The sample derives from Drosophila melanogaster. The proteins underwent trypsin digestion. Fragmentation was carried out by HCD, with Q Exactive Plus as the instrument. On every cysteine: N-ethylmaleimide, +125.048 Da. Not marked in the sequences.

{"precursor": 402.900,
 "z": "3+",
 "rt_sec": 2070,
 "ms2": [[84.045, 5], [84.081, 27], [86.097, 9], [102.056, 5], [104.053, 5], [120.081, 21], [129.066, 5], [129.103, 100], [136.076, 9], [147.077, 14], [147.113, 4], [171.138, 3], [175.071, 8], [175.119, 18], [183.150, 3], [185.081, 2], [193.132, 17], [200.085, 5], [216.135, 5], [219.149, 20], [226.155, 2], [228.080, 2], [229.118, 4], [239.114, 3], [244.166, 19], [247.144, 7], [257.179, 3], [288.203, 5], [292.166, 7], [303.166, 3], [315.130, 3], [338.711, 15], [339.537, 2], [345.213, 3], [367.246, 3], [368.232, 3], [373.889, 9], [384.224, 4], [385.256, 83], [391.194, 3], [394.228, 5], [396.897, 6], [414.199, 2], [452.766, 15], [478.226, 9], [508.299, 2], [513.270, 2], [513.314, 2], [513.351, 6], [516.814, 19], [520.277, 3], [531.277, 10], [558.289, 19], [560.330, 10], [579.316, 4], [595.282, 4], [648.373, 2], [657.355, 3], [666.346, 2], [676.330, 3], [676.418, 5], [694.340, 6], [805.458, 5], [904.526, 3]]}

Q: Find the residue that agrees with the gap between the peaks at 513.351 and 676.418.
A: Spacing 163.067 -> tyrosine (Y), residue mass 163.063.

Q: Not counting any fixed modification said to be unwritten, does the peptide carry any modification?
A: No modifications to list.

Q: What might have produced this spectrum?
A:
#1 SSKVEYKPIR (secure)

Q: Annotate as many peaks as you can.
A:
84.045 → immonium E-H2O
84.081 → immonium K-NH3
86.097 → immonium L/I
102.056 → immonium E
136.076 → immonium Y
147.077 → a2
175.071 → b2
175.119 → y1
193.132 → y3(2+)
216.135 → int. SK
226.155 → int. KP
229.118 → int. VE
257.179 → y4(2+)
288.203 → y2
292.166 → int. YK
303.166 → b3
338.711 → y5(2+)
367.246 → y3-H2O
368.232 → y3-NH3
373.889 → y9(3+)
384.224 → b4-H2O
385.256 → y3
394.228 → y6-H2O(2+)
396.897 → parent-H2O(3+)
452.766 → y7(2+)
508.299 → y8-NH3(2+)
513.270 → b5-H2O
513.351 → y4
516.814 → y8(2+)
520.277 → int. KVEY
531.277 → b5
560.330 → y9(2+)
666.346 → a6
676.330 → b6-H2O
676.418 → y5
694.340 → b6
805.458 → y6
904.526 → y7